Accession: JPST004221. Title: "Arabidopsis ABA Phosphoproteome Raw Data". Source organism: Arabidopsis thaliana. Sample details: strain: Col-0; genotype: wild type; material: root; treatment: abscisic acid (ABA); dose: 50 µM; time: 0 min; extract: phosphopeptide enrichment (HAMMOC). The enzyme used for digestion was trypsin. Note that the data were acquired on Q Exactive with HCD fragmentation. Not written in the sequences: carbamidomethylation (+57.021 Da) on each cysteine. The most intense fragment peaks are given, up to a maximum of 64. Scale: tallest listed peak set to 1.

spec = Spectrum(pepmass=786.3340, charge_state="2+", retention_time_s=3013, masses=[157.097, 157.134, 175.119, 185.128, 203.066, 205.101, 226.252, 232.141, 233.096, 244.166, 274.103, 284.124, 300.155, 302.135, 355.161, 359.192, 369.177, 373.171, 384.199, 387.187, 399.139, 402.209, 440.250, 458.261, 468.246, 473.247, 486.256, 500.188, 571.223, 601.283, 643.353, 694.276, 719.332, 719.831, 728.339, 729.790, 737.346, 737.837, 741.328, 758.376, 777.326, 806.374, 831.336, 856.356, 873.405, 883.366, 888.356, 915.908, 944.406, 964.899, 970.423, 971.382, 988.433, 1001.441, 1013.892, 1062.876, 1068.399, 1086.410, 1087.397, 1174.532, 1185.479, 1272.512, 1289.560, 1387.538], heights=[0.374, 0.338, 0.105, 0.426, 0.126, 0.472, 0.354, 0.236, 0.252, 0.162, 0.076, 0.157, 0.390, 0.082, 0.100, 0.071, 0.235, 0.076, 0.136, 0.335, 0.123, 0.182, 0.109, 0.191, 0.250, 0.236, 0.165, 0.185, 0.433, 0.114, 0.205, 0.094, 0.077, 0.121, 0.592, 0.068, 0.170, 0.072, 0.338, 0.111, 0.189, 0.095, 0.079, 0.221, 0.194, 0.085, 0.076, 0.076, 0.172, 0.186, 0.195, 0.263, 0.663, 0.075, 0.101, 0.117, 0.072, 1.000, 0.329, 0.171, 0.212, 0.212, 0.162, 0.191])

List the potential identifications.
LADSVDDDGLATS[+79.9663]GR
Certainty: 0.95

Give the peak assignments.
| m/z | ion |
|---|---|
| 1086.410 | y10+ |
| 988.433 | y10-H3PO4+ |
| 571.223 | y5+ |
| 185.128 | b2+ |
| 300.155 | b3+ |
| 157.134 | a2+ |
| 741.328 | y7+ |
| 387.187 | b4+ |
| 971.382 | y9+ |
| 468.246 | b5-H2O+ |
| 232.141 | y2+ |
| 473.247 | y5-H3PO4+ |
| 369.177 | b4-H2O+ |
| 856.356 | y8+ |
| 1272.512 | y12+ |
| 1185.479 | y11+ |
| 643.353 | y7-H3PO4+ |
| 873.405 | y9-H3PO4+ |
| 458.261 | a5+ |
| 1387.538 | y13+ |
| 777.326 | p-H2O++ |
| 500.188 | y4+ |
| 402.209 | y4-H3PO4+ |
| 1174.532 | y12-H3PO4+ |
| 737.346 | p-H3PO4++ |
| 486.256 | b5+ |
| 1289.560 | y13-H3PO4+ |
| 284.124 | int(DSV-H2O) |
| 203.066 | int(DS) |
| 399.139 | y3+ |
| 601.283 | b6+ |
| 758.376 | y8-H3PO4+ |
| 175.119 | y1+ |
| 694.276 | y13++ |
| 302.135 | int(DSV) |
| 831.336 | b8+ |
| 274.103 | int(ADS) |
| 373.171 | int(ADSV) |
| 888.356 | b9+ |
| 1001.441 | b10+ |
| 1068.399 | y10-H2O+ |
| 359.192 | a4+ |
| 729.790 | y14++ |